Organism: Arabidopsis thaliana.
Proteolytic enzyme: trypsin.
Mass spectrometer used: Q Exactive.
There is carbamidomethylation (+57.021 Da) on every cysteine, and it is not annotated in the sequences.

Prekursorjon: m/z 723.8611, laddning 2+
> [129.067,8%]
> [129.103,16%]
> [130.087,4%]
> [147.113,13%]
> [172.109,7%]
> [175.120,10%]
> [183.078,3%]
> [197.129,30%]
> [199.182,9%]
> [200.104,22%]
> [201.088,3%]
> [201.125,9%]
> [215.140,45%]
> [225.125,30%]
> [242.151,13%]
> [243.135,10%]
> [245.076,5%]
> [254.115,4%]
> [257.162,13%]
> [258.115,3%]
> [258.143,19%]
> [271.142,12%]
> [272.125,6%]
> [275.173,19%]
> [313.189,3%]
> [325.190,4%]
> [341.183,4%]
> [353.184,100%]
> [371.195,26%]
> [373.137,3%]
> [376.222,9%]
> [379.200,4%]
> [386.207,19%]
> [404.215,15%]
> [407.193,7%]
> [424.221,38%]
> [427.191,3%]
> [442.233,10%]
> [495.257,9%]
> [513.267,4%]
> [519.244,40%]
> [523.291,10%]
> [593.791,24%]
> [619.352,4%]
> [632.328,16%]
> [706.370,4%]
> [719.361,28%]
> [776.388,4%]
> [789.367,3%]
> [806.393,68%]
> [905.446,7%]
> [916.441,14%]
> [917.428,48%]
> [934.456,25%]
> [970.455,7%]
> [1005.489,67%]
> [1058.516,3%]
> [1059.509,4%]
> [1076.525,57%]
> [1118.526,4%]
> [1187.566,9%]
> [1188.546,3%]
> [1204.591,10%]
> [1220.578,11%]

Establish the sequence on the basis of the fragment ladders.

The precursor is at m/z 723.8611, its charge is 2+, and its neutral mass is 1445.708 Da.

For the y series, read from the C-terminus and start from water plus a proton (19.018):
y1 147.113: +128.095 = K
y2 275.173: +128.060 = Q
y3 404.215: +129.042 = E
y4 519.244: +115.029 = D
y5 632.328: +113.084 = L/I
y6 719.361: +87.033 = S
y7 806.393: +87.032 = S
y8 934.456: +128.063 = Q
y9 1005.489: +71.033 = A
y10 1076.525: +71.036 = A
y11 1204.591: +128.066 = Q
Interval from the last y ion to the full peptide (MH+): 242.12 = a gap that could be E + L/I, or K + N

b series, read from the N-terminus, starting from a proton (1.007):
b2 243.135: +242.128 = a gap that could be E + L/I, or K + N
b3 371.195: +128.060 = Q
b4 442.233: +71.038 = A
b5 513.267: +71.034 = A

Sequence with mass gaps: <gap 242.128>QAAQSSLDEQK. Leu and Ile weigh the same, so both are written L.

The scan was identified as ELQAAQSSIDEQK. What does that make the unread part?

- EL: calculated 242.127, observed 242.128
Whole peptide: calculated 1445.700 Da, measured 1445.708.

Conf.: high, 99%
Marked peaks: 147.113 (y1 +K), 275.173 (y2 +Q), 404.215 (y3 +E), 519.244 (y4 +D), 632.328 (y5 +I), 719.361 (y6 +S), 806.393 (y7 +S), 934.456 (y8 +Q), 1005.489 (y9 +A), 1076.525 (y10 +A), 1204.591 (y11 +Q), 243.135 (b2 +EL), 371.195 (b3 +Q), 442.233 (b4 +A), 513.267 (b5 +A), 129.103 (y1-H2O), 130.087 (y1-NH3), 257.162 (y2-H2O), 258.143 (y2-NH3), 386.207 (y3-H2O), 789.367 (y7-NH3), 916.441 (y8-H2O), 917.428 (y8-NH3), 1058.516 (y10-H2O), 1059.509 (y10-NH3), 1187.566 (y11-NH3), 593.791 (y11-H2O²⁺), 225.125 (b2-H2O), 353.184 (b3-H2O), 424.221 (b4-H2O), 495.257 (b5-H2O), 215.140 (a2), 172.109 (internal QA-CO), 200.104 (internal QA), 201.125 (internal SI), 242.151 (internal LQ), 245.076 (internal DE), 271.142 (internal QAA), 313.189 (internal LQA), 373.137 (internal DEQ)